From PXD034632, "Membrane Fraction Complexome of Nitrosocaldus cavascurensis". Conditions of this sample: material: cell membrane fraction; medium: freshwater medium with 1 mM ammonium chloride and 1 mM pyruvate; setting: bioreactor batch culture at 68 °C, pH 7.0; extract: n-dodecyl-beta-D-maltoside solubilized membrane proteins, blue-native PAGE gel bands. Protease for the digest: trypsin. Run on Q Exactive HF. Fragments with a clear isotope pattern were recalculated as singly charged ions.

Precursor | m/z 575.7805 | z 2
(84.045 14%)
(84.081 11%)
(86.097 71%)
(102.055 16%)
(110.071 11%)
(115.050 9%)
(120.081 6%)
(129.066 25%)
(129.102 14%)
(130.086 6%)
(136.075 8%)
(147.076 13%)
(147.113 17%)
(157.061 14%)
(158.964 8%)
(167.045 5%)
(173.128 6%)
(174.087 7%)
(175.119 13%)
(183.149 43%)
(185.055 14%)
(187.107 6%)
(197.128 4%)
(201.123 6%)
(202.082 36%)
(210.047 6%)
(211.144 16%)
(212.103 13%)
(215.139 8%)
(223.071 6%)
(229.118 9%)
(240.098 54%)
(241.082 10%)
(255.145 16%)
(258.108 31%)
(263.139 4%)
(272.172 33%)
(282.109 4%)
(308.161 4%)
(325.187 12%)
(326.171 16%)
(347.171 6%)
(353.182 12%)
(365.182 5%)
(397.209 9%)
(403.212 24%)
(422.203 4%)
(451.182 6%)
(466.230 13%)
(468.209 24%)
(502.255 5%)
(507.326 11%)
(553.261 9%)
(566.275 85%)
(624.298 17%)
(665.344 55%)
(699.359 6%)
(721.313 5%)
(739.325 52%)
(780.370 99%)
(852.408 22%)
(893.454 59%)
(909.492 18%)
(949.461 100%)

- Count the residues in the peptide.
  Peptide length = 9 residues.

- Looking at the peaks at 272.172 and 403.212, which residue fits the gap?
  Observed 131.040, residue mass 131.040, matched to methionine (M).

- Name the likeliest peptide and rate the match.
  EQIDVYMPR (0.99)

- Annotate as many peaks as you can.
  84.045 -> immonium E-H2O, 86.097 -> immonium L/I, 102.055 -> a1+, 136.075 -> immonium Y, 175.119 -> y1+, 201.123 -> ID-CO internal, 229.118 -> ID internal, 240.098 -> b2-H2O+, 241.082 -> b2-NH3+, 255.145 -> y2-NH3+, 258.108 -> b2+, 263.139 -> VY internal, 272.172 -> y2+, 353.182 -> b3-H2O+, 403.212 -> y3+, 468.209 -> b4-H2O+, 502.255 -> y8-H2O++, 566.275 -> y4+, 665.344 -> y5+, 780.370 -> y6+, 893.454 -> y7+

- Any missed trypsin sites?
  Count: 0.

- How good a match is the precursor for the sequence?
  The computed m/z is 575.7817; the error is therefore -2.1 ppm.